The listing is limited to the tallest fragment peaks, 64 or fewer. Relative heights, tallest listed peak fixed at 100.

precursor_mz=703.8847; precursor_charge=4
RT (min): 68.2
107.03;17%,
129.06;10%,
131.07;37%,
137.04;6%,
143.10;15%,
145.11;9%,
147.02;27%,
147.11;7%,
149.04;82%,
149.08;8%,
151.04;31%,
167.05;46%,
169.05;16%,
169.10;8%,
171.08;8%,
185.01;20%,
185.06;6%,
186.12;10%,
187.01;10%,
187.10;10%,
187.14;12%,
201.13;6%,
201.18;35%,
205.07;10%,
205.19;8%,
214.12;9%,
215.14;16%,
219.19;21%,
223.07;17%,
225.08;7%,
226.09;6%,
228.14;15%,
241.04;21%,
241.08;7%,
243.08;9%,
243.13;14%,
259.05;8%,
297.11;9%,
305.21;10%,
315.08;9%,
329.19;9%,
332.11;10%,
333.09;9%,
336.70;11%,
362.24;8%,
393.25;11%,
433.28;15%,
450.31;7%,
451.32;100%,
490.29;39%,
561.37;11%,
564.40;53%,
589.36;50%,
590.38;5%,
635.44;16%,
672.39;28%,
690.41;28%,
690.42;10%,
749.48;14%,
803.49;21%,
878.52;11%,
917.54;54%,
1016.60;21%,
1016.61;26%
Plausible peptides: {"(+304.21)-GAGVTLNVLEMTSEDLENALK(+304.21)": "99%"}
Mods: an iTRAQ 8-plex tag on the N-terminus and an iTRAQ 8-plex tag on K21 | Monoisotopic mass: 2811.5149 Da | Explained intensity: 39% | Backbone bonds with an ion: 12 of 20 | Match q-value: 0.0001 | Precursor neutral mass: 2811.510 Da
Marked peaks:
451.32,y1
917.54,b7
564.40,y2
589.36,b4
490.29,b3
690.41,b5
672.39,b5-H2O
803.49,b6
1016.60,b8
635.44,y3
749.48,y4
878.52,y5
561.37,a4
332.11,SED internal
362.24,b1

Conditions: Material from Homo sapiens was analysed. Sample conditions: strain: Calu-3; material: cells. Digestion enzyme: trypsin. Acquired on TripleTOF 5600.